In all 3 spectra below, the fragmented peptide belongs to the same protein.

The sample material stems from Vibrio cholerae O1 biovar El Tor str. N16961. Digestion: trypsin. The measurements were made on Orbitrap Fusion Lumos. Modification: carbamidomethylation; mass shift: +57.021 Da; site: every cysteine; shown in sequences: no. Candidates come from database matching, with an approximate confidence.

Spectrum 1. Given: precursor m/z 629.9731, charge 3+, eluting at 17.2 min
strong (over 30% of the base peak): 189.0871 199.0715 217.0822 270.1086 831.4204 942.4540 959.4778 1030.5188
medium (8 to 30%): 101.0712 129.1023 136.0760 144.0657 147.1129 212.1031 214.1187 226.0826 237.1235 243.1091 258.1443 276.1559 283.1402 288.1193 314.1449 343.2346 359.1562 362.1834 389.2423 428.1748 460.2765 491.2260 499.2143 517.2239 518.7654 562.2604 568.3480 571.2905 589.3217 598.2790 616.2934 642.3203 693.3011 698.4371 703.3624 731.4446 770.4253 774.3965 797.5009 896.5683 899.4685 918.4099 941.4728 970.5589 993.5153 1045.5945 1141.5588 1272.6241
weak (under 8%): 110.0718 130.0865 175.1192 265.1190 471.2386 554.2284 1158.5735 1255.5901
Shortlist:
  DTAASAVNQAQGANEALEK (0.99)
Fragment matches:
101.07 imm Q
129.10 y1-H2O
130.09 y1-NH3
147.11 y1
189.09 a2
199.07 b2-H2O
214.12 int VN
217.08 b2
243.11 int NQ
258.14 y2-H2O
270.11 b3-H2O
276.16 y2
288.12 b3
314.14 int NQA
359.16 b4
389.24 y3
428.17 b5-H2O
460.28 y4
471.24 y9-H2O²⁺
499.21 b6-H2O
517.22 b6
589.32 y5
598.28 b7-H2O
616.29 b7
703.36 y6
774.40 y7
831.42 y8
941.47 y9-H2O
942.45 y9-NH3
959.48 y9
1030.52 y10
1141.56 y11-NH3
1158.57 y11
1255.59 y12-NH3
1272.62 y12

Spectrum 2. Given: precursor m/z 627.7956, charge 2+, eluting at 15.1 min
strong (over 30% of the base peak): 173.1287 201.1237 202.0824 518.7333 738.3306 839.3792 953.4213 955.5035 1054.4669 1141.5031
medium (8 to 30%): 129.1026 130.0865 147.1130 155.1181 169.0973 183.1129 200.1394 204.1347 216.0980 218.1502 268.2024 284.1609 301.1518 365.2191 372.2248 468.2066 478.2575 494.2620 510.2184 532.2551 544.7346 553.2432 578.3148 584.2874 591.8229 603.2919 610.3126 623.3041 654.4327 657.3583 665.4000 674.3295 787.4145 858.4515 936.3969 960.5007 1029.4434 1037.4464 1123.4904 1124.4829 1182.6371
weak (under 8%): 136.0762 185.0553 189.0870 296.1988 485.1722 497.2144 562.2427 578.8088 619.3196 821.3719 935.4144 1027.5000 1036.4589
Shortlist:
  LSTNTDEEFAK (0.99)
Fragment matches:
129.10 y1-H2O
130.09 y1-NH3
147.11 y1
173.13 a2
183.11 b2-H2O
189.09 int ST
200.14 y2-H2O
201.12 b2
216.10 int TN
218.15 y2
284.16 b3-H2O
365.22 y3
468.21 y8-H2O²⁺
494.26 y4
518.73 y9-H2O²⁺
623.30 y5
738.33 y6
821.37 y7-H2O
839.38 y7
935.41 y8-H2O
936.40 y8-NH3
953.42 y8
1036.46 y9-H2O
1037.45 b9
1054.47 y9
1123.49 y10-H2O
1124.48 y10-NH3
1141.50 y10
Likely interfering peptide: SNVPALAACPQK (2+, m/z 628.33): b2 202.08, b3 301.15, y3 372.22, y4 532.26, y5 603.29, y6 674.33, y7 787.41, y8 858.45, y9 955.50

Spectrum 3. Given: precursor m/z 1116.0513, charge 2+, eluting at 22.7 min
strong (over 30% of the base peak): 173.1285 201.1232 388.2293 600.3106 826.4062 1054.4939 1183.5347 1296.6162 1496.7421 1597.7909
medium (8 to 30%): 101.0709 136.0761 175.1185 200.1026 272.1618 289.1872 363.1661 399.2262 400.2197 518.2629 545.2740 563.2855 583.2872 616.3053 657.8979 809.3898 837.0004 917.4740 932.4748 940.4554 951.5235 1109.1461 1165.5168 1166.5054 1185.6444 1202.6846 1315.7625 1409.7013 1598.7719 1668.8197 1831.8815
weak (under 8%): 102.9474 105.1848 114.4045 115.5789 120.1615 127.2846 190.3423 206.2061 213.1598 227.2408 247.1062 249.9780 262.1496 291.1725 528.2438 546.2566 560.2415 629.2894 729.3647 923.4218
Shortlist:
  SIAQYATSLIENNPEPDNVR (0.99)
Fragment matches:
101.07 imm Q
136.08 imm Y
173.13 a2
175.12 y1
200.10 int AQ
201.12 b2
272.16 b3
363.17 int AQY
388.23 y3
400.22 b4
545.27 b5-H2O
546.26 b5-NH3
563.29 b5
583.29 y5-NH3
600.31 y5
616.31 b6-H2O
809.39 y7-NH3
826.41 y7
917.47 b9-H2O
923.42 y8-NH3
940.46 y8
1054.49 y9
1165.52 y10-H2O
1166.51 y10-NH3
1183.53 y10
1296.62 y11
1409.70 y12
1496.74 y13
1597.79 y14
1668.82 y15
1831.88 y16

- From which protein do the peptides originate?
  Methyl-accepting chemotaxis protein (VC_A0923, Q9KL26).

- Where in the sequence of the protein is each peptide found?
  SIAQYATSLIENNPEPDNVR (90-109), LSTNTDEEFAK (348-358), DTAASAVNQAQGANEALEK (561-579).

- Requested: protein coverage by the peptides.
  Together they cover 50 out of 652 residues (8%).